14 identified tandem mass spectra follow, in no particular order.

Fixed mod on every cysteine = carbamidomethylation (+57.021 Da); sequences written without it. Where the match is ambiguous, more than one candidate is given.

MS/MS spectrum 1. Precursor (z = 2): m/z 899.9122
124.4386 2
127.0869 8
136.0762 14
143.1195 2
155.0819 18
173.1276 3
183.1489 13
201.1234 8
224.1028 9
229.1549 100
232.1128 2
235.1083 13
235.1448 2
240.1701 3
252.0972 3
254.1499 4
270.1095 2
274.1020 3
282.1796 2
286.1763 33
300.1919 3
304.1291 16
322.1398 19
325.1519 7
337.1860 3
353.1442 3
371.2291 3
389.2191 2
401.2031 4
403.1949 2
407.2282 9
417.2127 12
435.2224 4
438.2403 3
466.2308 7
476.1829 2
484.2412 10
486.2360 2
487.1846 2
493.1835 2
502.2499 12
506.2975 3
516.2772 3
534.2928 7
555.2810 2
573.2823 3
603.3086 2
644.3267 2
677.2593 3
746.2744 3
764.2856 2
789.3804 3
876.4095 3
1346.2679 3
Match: YASLVSDASSGCVTDGPI - probable, 90%
Monoisotopic mass: 1797.8091 Da
Precursor neutral mass: 1797.810 Da
Order not fixed by the main ion series: Y1-A2, S6-V13, P17-I18
Peak identities:
- 127.0869: GP-CO internal
- 136.0762: imm(Y)
- 155.0819: GP internal
- 173.1276: SL-CO internal
- 201.1234: SL internal
- 229.1549: y2
- 235.1083: b2
- 270.1095: DGP internal
- 274.1020: SDA internal
- 282.1796: SLV-H2O internal
- 286.1763: y3
- 300.1919: SLV internal
- 304.1291: b3-H2O
- 322.1398: b3
- 371.2291: ASLV internal
- 401.2031: y4
- 407.2282: a4
- 417.2127: b4-H2O
- 435.2224: b4
- 476.1829: CVTD internal
- 484.2412: y5-H2O
- 502.2499: y5
- 506.2975: a5
- 516.2772: b5-H2O
- 534.2928: b5
- 603.3086: b6-H2O
- 789.3804: b8-H2O
- 876.4095: b9-H2O

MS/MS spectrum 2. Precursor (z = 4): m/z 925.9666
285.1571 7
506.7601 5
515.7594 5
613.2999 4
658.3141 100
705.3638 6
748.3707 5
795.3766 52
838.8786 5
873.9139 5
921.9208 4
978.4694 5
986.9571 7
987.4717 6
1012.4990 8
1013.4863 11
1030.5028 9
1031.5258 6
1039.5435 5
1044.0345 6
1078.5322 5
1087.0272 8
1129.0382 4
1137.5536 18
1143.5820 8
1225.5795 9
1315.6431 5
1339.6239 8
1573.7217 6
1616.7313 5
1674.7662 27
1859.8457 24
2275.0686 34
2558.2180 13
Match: QVTTGSTLGNAIGNITSLLNATSFNSTEIHPEGEAR - probable, 90%
Monoisotopic mass: 3699.8340 Da
Precursor neutral mass: 3699.837 Da
Order not fixed by the main ion series: Q1-A11, G13-I15, S17-L18, N20-A21, S23-F24, S26-I29, P31-R36
Peak identities:
- 285.1571: LGN internal
- 613.2999: y11^2
- 658.3141: y6
- 795.3766: y7
- 921.9208: y17-NH3^2
- 978.4694: y18-NH3^2
- 986.9571: y18^2
- 1012.4990: b11-H2O
- 1013.4863: b11-NH3
- 1030.5028: b11
- 1087.0272: y20^2
- 1129.0382: y21-NH3^2
- 1137.5536: y21^2
- 1143.5820: b12
- 1225.5795: y11
- 1339.6239: y12
- 1573.7217: y14
- 1674.7662: y15
- 1859.8457: y17
- 2558.2180: y24

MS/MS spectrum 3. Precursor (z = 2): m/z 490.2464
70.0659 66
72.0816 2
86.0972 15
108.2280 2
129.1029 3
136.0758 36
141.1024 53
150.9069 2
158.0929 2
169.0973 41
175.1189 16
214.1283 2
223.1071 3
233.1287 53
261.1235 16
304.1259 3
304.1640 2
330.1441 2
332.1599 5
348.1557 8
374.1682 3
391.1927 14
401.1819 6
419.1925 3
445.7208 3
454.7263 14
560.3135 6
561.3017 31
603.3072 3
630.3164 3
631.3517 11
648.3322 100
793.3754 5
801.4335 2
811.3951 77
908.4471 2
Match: APYSAVSER - secure, 99%
Monoisotopic mass: 978.4771 Da
Precursor neutral mass: 978.478 Da
Order not fixed by the main ion series: A5-V6
Peak identities:
- 70.0659: imm(P)
- 72.0816: imm(V)
- 136.0758: imm(Y)
- 141.1024: a2
- 158.0929: y1-NH3
- 169.0973: b2
- 175.1189: y1
- 233.1287: PY-CO internal
- 261.1235: PY internal
- 304.1640: y2
- 330.1441: PYS-H2O internal
- 332.1599: b3
- 348.1557: PYS internal
- 374.1682: y3-NH3
- 391.1927: y3
- 401.1819: b4-H2O
- 419.1925: b4
- 445.7208: y8-H2O^2
- 454.7263: y8^2
- 561.3017: y5
- 630.3164: y6-H2O
- 648.3322: y6
- 793.3754: y7-H2O
- 811.3951: y7
- 908.4471: y8

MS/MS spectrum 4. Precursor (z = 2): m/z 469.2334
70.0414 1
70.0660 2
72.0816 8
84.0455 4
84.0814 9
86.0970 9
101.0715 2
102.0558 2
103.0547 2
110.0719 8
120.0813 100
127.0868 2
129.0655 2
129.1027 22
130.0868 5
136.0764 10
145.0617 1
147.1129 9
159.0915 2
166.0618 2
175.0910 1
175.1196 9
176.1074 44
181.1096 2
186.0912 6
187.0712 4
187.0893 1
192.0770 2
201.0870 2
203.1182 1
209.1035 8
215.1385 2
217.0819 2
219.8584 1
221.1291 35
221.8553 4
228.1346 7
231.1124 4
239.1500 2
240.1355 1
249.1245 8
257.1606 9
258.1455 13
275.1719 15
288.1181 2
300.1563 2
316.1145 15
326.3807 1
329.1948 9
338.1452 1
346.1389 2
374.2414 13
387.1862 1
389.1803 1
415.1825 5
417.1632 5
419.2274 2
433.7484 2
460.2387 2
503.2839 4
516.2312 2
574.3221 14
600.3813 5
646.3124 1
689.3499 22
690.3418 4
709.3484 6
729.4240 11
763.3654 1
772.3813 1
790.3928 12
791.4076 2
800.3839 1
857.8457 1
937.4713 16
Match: FTDAEVQK - secure, 99%
Monoisotopic mass: 936.4553 Da
Source protein: Iron-sulfur cluster biogenesis chaperone, mitochondrial (BJF96_g2420, A0A2J8CSB9)
Position in protein: 119-126
Taxon: Verticillium dahliae
Precursor neutral mass: 936.452 Da
Order not fixed by the main ion series: none
Peak identities:
- 72.0816: imm(V)
- 84.0455: imm(E-H2O)
- 84.0814: imm(K-NH3)
- 101.0715: imm(Q)
- 102.0558: imm(E)
- 120.0813: imm(F)
- 129.1027: y1-H2O
- 130.0868: y1-NH3
- 147.1129: y1
- 187.0712: DA internal
- 201.0870: AE internal
- 217.0819: TD internal
- 221.1291: a2
- 228.1346: VQ internal
- 231.1124: b2-H2O
- 249.1245: b2
- 257.1606: y2-H2O
- 258.1455: y2-NH3
- 275.1719: y2
- 288.1181: TDA internal
- 300.1563: AEV internal
- 316.1145: DAE internal
- 346.1389: b3-H2O
- 374.2414: y3
- 387.1862: y7-NH3^2
- 415.1825: DAEV internal
- 417.1632: TDAE internal
- 503.2839: y4
- 574.3221: y5
- 689.3499: y6
- 772.3813: y7-H2O
- 790.3928: y7
- 937.4713: precursor

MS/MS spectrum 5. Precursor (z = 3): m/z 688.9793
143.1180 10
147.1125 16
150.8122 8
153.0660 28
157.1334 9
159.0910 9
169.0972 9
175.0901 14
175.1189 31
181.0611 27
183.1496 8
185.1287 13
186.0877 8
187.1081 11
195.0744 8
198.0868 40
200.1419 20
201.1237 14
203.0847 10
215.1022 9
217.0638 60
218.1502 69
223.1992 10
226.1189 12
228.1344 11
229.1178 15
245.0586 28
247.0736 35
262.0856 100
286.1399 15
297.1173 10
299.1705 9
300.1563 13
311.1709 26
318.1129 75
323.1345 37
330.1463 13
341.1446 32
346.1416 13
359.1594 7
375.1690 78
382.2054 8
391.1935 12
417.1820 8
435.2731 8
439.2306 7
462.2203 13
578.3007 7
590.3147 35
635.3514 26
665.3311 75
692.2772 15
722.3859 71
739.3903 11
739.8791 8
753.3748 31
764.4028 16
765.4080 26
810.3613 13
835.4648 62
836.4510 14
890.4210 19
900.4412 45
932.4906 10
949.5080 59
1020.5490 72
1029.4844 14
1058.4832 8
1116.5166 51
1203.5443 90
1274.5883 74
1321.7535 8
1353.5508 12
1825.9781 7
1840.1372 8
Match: M[Oxidation]NIAMDVASSEFYKEDAK - secure, 99%
Monoisotopic mass: 2063.9180 Da
Source protein: Enolase (BJF96_g7533, A0A2J8FR21)
Position in protein: 241-258
Taxon: Verticillium dahliae
Precursor neutral mass: 2063.916 Da
Order not fixed by the main ion series: M1-N2, M5-D6, E15-D16
Peak identities:
- 147.1125: y1
- 198.0868: b2-CH4SO
- 201.1237: y2-NH3
- 218.1502: y2
- 245.0586: b2-NH3
- 262.0856: b2
- 286.1399: DVA internal
- 299.1705: NIA internal
- 311.1709: b3-CH4SO
- 318.1129: AMD internal
- 346.1416: MDV internal
- 375.1690: b3
- 382.2054: b4-CH4SO
- 417.1820: AMDV internal
- 439.2306: FYK internal
- 462.2203: y4
- 590.3147: y5
- 692.2772: b6
- 753.3748: y6
- 810.3613: y14^2
- 900.4412: y7
- 1029.4844: y8
- 1116.5166: y9
- 1203.5443: y10
- 1274.5883: y11

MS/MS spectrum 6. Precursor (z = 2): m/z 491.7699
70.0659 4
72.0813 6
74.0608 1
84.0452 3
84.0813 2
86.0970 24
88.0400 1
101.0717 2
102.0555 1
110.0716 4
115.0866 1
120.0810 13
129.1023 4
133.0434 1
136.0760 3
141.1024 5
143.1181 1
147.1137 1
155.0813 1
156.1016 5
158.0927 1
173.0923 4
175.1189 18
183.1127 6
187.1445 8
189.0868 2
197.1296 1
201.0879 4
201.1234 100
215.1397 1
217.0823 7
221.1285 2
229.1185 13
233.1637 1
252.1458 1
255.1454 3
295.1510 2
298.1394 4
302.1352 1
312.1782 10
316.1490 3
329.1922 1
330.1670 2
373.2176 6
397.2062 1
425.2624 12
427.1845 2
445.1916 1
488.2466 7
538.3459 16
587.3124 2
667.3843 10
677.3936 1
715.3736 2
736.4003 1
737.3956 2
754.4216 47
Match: DISELLHR - secure, 99%
Monoisotopic mass: 981.5243 Da
Precursor neutral mass: 981.525 Da
Order not fixed by the main ion series: D1-I2
Peak identities:
- 84.0452: imm(E-H2O)
- 86.0970: imm(L/I)
- 88.0400: a1
- 102.0555: imm(E)
- 110.0716: imm(H)
- 158.0927: y1-NH3
- 175.1189: y1
- 189.0868: SE-CO internal
- 201.1234: a2
- 217.0823: SE internal
- 229.1185: b2
- 295.1510: y2-NH3
- 298.1394: b3-H2O
- 312.1782: y2
- 316.1490: b3
- 330.1670: ISE internal
- 425.2624: y3
- 427.1845: b4-H2O
- 445.1916: b4
- 538.3459: y4
- 667.3843: y5
- 737.3956: y6-NH3
- 754.4216: y6

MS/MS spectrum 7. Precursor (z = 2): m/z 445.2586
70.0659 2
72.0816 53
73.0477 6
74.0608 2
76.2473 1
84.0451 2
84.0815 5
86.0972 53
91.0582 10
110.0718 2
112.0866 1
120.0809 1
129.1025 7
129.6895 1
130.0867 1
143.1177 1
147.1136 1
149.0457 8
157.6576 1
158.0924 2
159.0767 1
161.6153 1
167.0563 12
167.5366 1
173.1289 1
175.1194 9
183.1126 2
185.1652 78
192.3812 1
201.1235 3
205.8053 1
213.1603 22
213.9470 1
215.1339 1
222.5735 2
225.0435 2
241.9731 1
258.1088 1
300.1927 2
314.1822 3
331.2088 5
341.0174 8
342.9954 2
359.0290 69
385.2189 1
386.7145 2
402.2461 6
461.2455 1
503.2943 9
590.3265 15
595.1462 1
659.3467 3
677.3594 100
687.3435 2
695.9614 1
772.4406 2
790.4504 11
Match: VLSSTAGVR - secure, 99%
Monoisotopic mass: 888.5029 Da
Source protein: Aldo-keto reductase ausK (BJF96_g7746, A0A2J8ES32)
Position in protein: 20-28
Taxon: Verticillium dahliae
Precursor neutral mass: 888.503 Da
Order not fixed by the main ion series: G7-V8
Peak identities:
- 72.0816: imm(V)
- 74.0608: imm(T)
- 86.0972: imm(L/I)
- 112.0866: imm(R-NH3)
- 158.0924: y1-NH3
- 173.1289: LS-CO internal
- 175.1194: y1
- 183.1126: LS-H2O internal
- 185.1652: a2
- 201.1235: LS internal
- 213.1603: b2
- 300.1927: b3
- 314.1822: y3-NH3
- 331.2088: y3
- 385.2189: y4-NH3
- 402.2461: y4
- 503.2943: y5
- 590.3265: y6
- 659.3467: y7-H2O
- 677.3594: y7
- 772.4406: y8-H2O
- 790.4504: y8

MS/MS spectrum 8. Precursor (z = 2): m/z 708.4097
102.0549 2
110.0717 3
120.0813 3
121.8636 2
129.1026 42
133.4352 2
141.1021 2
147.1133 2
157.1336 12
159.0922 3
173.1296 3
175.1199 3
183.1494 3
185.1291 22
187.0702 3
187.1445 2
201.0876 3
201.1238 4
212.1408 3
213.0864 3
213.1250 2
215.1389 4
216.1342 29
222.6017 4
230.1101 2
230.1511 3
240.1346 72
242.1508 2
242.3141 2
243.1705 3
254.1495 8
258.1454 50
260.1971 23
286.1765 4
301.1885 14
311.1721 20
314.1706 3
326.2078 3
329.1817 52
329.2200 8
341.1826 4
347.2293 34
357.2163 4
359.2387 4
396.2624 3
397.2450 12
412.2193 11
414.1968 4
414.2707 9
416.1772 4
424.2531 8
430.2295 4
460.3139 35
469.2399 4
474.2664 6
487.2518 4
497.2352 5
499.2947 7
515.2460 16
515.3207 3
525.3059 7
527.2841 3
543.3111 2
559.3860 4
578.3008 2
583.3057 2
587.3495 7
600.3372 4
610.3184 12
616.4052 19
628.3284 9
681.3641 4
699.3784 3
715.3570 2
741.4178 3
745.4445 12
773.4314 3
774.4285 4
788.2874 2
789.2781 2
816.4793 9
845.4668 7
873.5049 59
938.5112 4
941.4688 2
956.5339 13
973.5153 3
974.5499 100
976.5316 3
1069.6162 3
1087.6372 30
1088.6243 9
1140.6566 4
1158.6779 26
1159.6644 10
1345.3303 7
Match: GSIALTGAEGVLSKL - secure, 99%
Monoisotopic mass: 1414.8031 Da
Source protein: Thioredoxin peroxidase (BJF96_g8783, A0A2J8E1W9)
Position in protein: 152-166
Taxon: Verticillium dahliae
Precursor neutral mass: 1414.805 Da
Order not fixed by the main ion series: G1-I3, K14-L15
Peak identities:
- 102.0549: imm(E)
- 157.1336: IA-CO internal
- 173.1296: SI-CO internal
- 185.1291: IA internal
- 187.0702: EG internal
- 187.1445: LT-CO internal
- 201.0876: AE internal
- 201.1238: SI internal
- 215.1389: LT internal
- 216.1342: SK internal
- 230.1511: a3
- 240.1346: b3-H2O
- 243.1705: y2-NH3
- 258.1454: b3
- 260.1971: y2
- 286.1765: ALT internal
- 301.1885: a4
- 311.1721: b4-H2O
- 329.1817: b4
- 329.2200: y3-H2O
- 347.2293: y3
- 357.2163: GVLS internal
- 424.2531: b5-H2O
- 460.3139: y4
- 515.3207: a6
- 525.3059: b6-H2O
- 543.3111: b6
- 559.3860: y5
- 600.3372: b7
- 616.4052: y6
- 745.4445: y7
- 816.4793: y8
- 873.5049: y9
- 956.5339: y10-H2O
- 974.5499: y10
- 1069.6162: y11-H2O
- 1087.6372: y11
- 1140.6566: y12-H2O
- 1158.6779: y12

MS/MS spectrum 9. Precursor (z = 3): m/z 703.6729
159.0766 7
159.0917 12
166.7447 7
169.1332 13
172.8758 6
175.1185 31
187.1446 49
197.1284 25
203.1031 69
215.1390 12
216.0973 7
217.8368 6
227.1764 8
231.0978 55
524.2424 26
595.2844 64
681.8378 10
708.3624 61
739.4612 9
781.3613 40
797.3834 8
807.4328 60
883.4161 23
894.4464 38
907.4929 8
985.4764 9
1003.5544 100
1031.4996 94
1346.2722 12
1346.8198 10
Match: TEIGDTNTFVHIWEYQR - secure, 99%
Monoisotopic mass: 2107.9963 Da
Source protein: NIPSNAP domain-containing protein (BJF96_g5363, A0A2J8C343)
Position in protein: 160-176
Taxon: Verticillium dahliae
Precursor neutral mass: 2107.997 Da
Order not fixed by the main ion series: T1-E2, G4-D5, T6-V10, E14-Q16
Peak identities:
- 159.0917: imm(W)
- 175.1185: y1
- 203.1031: a2
- 216.0973: TN internal
- 231.0978: b2
- 595.2844: y4
- 781.3613: y5
- 797.3834: y12^2
- 883.4161: y14^2
- 894.4464: y6
- 1031.4996: y7

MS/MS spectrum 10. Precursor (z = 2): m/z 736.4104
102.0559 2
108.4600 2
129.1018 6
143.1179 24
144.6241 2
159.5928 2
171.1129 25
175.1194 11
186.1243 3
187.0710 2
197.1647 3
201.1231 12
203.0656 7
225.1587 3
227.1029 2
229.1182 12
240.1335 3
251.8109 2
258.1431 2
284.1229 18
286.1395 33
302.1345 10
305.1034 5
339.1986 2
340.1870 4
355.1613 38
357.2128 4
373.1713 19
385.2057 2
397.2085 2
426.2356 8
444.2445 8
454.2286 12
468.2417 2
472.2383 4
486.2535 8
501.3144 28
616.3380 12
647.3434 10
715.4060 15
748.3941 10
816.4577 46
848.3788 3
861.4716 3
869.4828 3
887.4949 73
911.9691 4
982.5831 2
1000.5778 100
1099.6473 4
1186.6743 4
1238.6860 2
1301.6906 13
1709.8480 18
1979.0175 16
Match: AVDSVIATVDAALAR - secure, 99%
Monoisotopic mass: 1470.8042 Da
Source protein: Large ribosomal subunit protein mL60 (BJF96_g1696, A0A2J8D6B2)
Position in protein: 37-51
Taxon: Verticillium dahliae
Precursor neutral mass: 1470.806 Da
Order not fixed by the main ion series: A1-V2, A11-A14
Peak identities:
- 143.1179: a2
- 171.1129: b2
- 175.1194: y1
- 187.0710: DA internal
- 201.1231: TV internal
- 203.0656: DS internal
- 258.1431: a3
- 284.1229: VDS-H2O internal
- 286.1395: b3
- 302.1345: VDS internal
- 355.1613: b4-H2O
- 373.1713: b4
- 444.2445: a5
- 454.2286: b5-H2O
- 472.2383: b5
- 501.3144: y5
- 616.3380: y6
- 715.4060: y7
- 816.4577: y8
- 869.4828: y9-H2O
- 887.4949: y9
- 1000.5778: y10
- 1099.6473: y11
- 1186.6743: y12

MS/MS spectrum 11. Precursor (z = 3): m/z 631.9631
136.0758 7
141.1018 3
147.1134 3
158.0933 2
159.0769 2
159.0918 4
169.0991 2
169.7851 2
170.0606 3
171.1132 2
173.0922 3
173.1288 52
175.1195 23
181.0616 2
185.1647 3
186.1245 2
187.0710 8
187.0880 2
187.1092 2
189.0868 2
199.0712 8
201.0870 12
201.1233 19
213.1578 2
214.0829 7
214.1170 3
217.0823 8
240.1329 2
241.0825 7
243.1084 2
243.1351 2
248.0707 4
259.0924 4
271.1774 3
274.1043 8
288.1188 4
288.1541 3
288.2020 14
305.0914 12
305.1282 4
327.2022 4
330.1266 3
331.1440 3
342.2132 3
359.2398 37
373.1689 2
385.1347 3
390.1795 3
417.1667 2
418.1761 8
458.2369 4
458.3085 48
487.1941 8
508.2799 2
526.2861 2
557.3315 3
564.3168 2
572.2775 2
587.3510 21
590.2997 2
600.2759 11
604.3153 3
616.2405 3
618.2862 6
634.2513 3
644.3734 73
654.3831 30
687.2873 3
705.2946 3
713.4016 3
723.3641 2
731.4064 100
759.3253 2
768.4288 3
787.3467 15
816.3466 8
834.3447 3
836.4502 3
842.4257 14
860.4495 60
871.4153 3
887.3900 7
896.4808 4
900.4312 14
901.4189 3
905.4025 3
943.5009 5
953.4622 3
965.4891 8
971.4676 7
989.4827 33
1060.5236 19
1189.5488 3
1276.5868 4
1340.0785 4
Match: TVSCGLSEAEESGEVALR - probable, 90%
Monoisotopic mass: 1892.8786 Da
Source protein: Branched-chain-amino-acid aminotransferase (BJF96_g2961, A0A2J8DJJ2)
Position in protein: 376-393
Taxon: Verticillium dahliae
Precursor neutral mass: 1892.867 Da
Order not fixed by the main ion series: T1-V2, C4-L6
Peak identities:
- 158.0933: y1-NH3
- 159.0769: GE-CO internal
- 171.1132: GL internal
- 173.0922: EA-CO internal
- 173.1288: a2
- 175.1195: y1
- 187.0710: GE internal
- 187.1092: VS internal
- 189.0868: SE-CO internal
- 199.0712: SE-H2O internal
- 201.0870: EA internal
- 201.1233: b2
- 217.0823: SE internal
- 241.0825: EE-H2O internal
- 248.0707: SC internal
- 259.0924: EE internal
- 271.1774: y2-NH3
- 274.1043: ESG internal
- 288.1188: SEA internal
- 288.1541: b3
- 288.2020: y2
- 305.0914: SCG internal
- 330.1266: EAE internal
- 331.1440: CGL internal
- 342.2132: y3-NH3
- 359.2398: y3
- 373.1689: SGEV internal
- 418.1761: SCGL internal
- 458.3085: y4
- 487.1941: b5-H2O
- 587.3510: y5
- 590.2997: a6
- 600.2759: b6-H2O
- 618.2862: b6
- 644.3734: y6
- 713.4016: y7-H2O
- 731.4064: y7
- 816.3466: b8-H2O
- 842.4257: y8-H2O
- 860.4495: y8
- 887.3900: b9-H2O
- 905.4025: b9
- 971.4676: y9-H2O
- 989.4827: y9
- 1060.5236: y10
- 1189.5488: y11
- 1276.5868: y12

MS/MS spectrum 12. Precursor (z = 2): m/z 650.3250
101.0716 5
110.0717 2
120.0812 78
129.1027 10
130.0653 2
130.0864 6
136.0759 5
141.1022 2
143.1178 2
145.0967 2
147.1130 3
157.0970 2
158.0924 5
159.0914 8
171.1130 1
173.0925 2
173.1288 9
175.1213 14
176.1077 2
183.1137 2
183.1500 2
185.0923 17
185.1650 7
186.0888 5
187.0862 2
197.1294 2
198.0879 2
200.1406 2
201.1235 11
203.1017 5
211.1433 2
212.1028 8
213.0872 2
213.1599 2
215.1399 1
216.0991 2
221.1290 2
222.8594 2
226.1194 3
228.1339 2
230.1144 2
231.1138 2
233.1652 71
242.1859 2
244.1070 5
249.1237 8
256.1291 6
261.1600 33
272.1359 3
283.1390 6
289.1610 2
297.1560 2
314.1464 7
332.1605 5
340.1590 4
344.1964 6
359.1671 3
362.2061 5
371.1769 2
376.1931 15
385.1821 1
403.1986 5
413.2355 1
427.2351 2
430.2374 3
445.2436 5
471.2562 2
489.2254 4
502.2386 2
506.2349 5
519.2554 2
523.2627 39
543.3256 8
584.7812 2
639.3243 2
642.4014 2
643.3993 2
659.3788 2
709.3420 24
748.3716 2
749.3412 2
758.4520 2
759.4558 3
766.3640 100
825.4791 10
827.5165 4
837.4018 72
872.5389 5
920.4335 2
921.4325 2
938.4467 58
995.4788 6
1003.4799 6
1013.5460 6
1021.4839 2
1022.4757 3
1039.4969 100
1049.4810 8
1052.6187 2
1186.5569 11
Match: LFTTAGWFSNR - secure, 99%
Monoisotopic mass: 1298.6408 Da
Precursor neutral mass: 1298.635 Da
Order not fixed by the main ion series: none
Peak identities:
- 120.0812: imm(F)
- 145.0967: TA-CO internal
- 158.0924: y1-NH3
- 159.0914: imm(W)
- 173.0925: TA internal
- 175.1213: y1
- 185.0923: TT-H2O internal
- 203.1017: TT internal
- 212.1028: TAG-H2O internal
- 221.1290: FT-CO internal
- 230.1144: TAG internal
- 231.1138: FT-H2O internal
- 233.1652: a2
- 244.1070: GW internal
- 249.1237: FT internal
- 261.1600: b2
- 272.1359: y2-NH3
- 289.1610: y2
- 344.1964: b3-H2O
- 359.1671: y3-NH3
- 362.2061: b3
- 376.1931: y3
- 445.2436: b4-H2O
- 506.2349: y4-NH3
- 523.2627: y4
- 584.7812: y10-H2O^2
- 709.3420: y5
- 749.3412: y6-NH3
- 766.3640: y6
- 837.4018: y7
- 920.4335: y8-H2O
- 921.4325: y8-H2O isotope
- 938.4467: y8
- 1021.4839: y9-H2O
- 1022.4757: y9-NH3
- 1039.4969: y9
- 1186.5569: y10

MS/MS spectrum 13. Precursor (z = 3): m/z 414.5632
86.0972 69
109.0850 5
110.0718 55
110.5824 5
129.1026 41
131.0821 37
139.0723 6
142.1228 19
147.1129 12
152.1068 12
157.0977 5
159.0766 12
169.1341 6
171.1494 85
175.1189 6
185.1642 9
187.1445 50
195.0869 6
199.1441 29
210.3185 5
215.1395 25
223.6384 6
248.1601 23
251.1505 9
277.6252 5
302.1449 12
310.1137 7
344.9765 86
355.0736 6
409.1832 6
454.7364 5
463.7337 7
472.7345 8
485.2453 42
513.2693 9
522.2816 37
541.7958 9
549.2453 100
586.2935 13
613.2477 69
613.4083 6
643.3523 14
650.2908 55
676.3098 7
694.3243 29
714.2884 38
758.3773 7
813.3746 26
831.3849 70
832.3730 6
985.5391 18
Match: VVVLHGDHHTK - secure, 99%
Monoisotopic mass: 1240.6677 Da
Source protein: Nitroreductase domain-containing protein (BJF96_g9253, A0A2J8DG38)
Position in protein: 56-66
Taxon: Verticillium dahliae
Precursor neutral mass: 1240.668 Da
Order not fixed by the main ion series: G6-D7
Peak identities:
- 86.0972: imm(L/I)
- 110.0718: imm(H)
- 129.1026: y1-H2O
- 147.1129: y1
- 171.1494: a2
- 199.1441: b2
- 248.1601: y2
- 310.1137: HGD internal
- 463.7337: y8-H2O^2
- 472.7345: y8^2
- 513.2693: y9-H2O^2
- 522.2816: y4
- 676.3098: y6-H2O
- 694.3243: y6
- 813.3746: y7-H2O
- 831.3849: y7

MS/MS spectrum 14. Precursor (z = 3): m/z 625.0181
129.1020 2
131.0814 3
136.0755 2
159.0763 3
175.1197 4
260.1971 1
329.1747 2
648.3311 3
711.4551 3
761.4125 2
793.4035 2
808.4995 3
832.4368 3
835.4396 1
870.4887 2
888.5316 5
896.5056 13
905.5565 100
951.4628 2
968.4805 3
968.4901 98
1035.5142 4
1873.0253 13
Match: SAADRRPVDPPPVVQLR - probable, 90%
Monoisotopic mass: 1872.0330 Da
Precursor neutral mass: 1872.032 Da
Order not fixed by the main ion series: S1-A2, A3-R6, P7-D9, P12-L16
Peak identities:
- 131.0814: a2
- 159.0763: b2
- 175.1197: y1
- 329.1747: b6^2
- 711.4551: y6
- 808.4995: y7
- 888.5316: y8-NH3
- 905.5565: y8
- 951.4628: b9-NH3
- 968.4901: b9

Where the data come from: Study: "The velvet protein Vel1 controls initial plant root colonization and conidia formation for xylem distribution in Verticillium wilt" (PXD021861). Organism(s): Verticillium dahliae JR2. The study characterises the four velvet proteins of the plant-pathogenic fungus Verticillium dahliae (Vel1, Vel2, Vel3, Vos1) in development, secondary metabolism and tomato infection. For the proteomics part, GFP-tagged velvet proteins were affinity-purified from vegetative mycelium with GFP-Trap beads and compared with free GFP and wild-type controls to find interaction partners. Enzyme: trypsin. These spectra were measured on Q Exactive HF. The software merged each recognised isotope cluster into one peak at charge 1.